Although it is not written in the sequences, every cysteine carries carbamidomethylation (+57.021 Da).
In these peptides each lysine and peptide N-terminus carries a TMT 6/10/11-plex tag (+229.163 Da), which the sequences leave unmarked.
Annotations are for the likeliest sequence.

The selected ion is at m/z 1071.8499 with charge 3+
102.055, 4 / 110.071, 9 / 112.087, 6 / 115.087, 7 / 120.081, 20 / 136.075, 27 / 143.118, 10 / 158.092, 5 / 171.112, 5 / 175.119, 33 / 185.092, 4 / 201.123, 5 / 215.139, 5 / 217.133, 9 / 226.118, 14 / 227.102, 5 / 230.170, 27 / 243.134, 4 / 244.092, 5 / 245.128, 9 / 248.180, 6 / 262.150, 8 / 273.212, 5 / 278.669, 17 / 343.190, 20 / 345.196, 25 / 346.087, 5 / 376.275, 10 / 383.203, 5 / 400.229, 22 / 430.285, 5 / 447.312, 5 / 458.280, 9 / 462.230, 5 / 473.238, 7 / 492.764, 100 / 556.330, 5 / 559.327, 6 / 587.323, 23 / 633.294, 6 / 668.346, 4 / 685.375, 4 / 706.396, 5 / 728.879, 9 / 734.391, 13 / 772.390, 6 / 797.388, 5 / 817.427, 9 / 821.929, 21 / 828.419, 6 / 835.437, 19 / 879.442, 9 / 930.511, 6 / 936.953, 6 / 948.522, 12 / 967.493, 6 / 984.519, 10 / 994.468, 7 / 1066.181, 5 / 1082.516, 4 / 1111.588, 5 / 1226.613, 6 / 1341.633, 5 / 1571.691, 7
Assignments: 175.119 = y1 | 400.229 = y3 | 556.330 = y4 | 278.669 = y4++ | 685.375 = y5 | 343.190 = y5++ | 984.519 = y8 | 492.764 = y8++ | 728.879 = y12++ | 772.390 = y13++ | 821.929 = y14++ | 879.442 = y15++ | 936.953 = y16++ | 994.468 = y17++ | 345.196 = b1 | 458.280 = b2 | 587.323 = b3 | 734.391 = b4 | 835.437 = b5 | 948.522 = b6 | 1111.588 = b7 | 1226.613 = b8 | 1341.633 = b9 | 1571.691 = b11 | 158.092 = y1-NH3 | 383.203 = y3-NH3 | 668.346 = y5-NH3 | 797.388 = y6-NH3 | 967.493 = y8-NH3 | 1082.516 = y9-NH3 | 817.427 = b5-H2O | 930.511 = b6-H2O | 430.285 = a2 | 559.327 = a3 | 706.396 = a4 | 1066.181 = parent-NH3+++ | 143.118 = int. GL-CO | 171.112 = int. GL | 185.092 = int. SP | 215.139 = int. TI | 217.133 = int. PF-CO | 226.118 = int. PQ | 243.134 = int. LE | 245.128 = int. PF | 346.087 = int. DDD | 473.238 = int. PFLD | 102.055 = E immonium | 112.087 = R-NH3 immonium | 120.081 = F immonium | 136.075 = Y immonium | 230.170 = whole tag
Ranked matches:
  DLEFTIYDDDDVSPFLDGLEERPQR	99%
Modifications: only the fixed ones
Precursor error: -2.3 ppm
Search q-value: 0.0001
Protein match: Proteasome subunit alpha type-1 (Psma1, Q9R1P4)
Species: Mus musculus
Residues whose order the peaks leave open: P14-D17, G18-E20, P23-Q24

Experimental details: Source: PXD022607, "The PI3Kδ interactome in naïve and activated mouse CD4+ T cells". The sample derives from Mus musculus. Experimental condition: material: CD4+ T cell blasts; extract: streptavidin affinity purification; mixed: p110δ-AviTag vs control pull-down, unstimulated vs TCR-stimulated. Proteolysis was carried out with trypsin. MS/MS on Q Exactive Plus, fragmentation by HCD.